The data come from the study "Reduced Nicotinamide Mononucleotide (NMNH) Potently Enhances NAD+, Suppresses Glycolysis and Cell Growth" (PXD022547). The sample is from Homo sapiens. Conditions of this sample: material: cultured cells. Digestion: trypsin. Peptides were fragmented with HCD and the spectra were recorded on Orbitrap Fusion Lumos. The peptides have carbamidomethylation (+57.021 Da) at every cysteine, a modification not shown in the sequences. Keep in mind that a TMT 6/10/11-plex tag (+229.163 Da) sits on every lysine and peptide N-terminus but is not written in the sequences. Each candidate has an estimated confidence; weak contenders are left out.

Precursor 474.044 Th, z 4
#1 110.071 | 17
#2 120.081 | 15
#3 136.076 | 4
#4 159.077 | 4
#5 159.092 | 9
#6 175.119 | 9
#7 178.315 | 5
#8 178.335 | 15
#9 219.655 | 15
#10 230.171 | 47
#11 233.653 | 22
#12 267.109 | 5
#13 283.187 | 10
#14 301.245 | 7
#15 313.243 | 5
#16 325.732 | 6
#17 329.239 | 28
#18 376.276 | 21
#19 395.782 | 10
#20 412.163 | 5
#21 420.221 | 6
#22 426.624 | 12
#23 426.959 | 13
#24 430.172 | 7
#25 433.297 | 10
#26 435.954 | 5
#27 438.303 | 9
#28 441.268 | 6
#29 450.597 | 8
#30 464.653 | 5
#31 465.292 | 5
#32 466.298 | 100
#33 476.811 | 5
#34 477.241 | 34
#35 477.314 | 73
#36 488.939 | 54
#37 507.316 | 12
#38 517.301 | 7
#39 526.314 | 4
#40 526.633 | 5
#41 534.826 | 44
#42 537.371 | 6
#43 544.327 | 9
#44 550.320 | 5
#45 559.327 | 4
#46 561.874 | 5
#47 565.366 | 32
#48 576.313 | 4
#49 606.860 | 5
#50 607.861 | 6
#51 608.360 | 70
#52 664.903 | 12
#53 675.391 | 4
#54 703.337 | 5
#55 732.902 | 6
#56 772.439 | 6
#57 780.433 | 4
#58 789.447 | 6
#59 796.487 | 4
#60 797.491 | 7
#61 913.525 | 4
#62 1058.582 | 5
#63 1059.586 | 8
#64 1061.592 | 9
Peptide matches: {"VHVIFN(+0.98)YKGK": "99%"}
Modified residues: deamidation on N6 | Elemental formula: C82[13C]12H148N17[15N]3O20 | Protein: Calreticulin (CALR, P27797) | Position in protein: 144-153 | Protein's organism: Homo sapiens
Matched peaks: 110.071 (imm. H), 120.081 (imm. F), 136.076 (imm. Y), 230.171 (cleaved tag), 233.653 (b2^2+), 283.187 (b3^2+), 301.245 (a1), 329.239 (b1), 376.276 (y1), 395.782 (y3^2+), 433.297 (y2), 438.303 (a2), 466.298 (b2), 477.314 (y4^2+), 526.314 (y5-NH3^2+), 534.826 (y5^2+), 537.371 (a3), 565.366 (b3), 608.360 (y6^2+), 664.903 (y7^2+)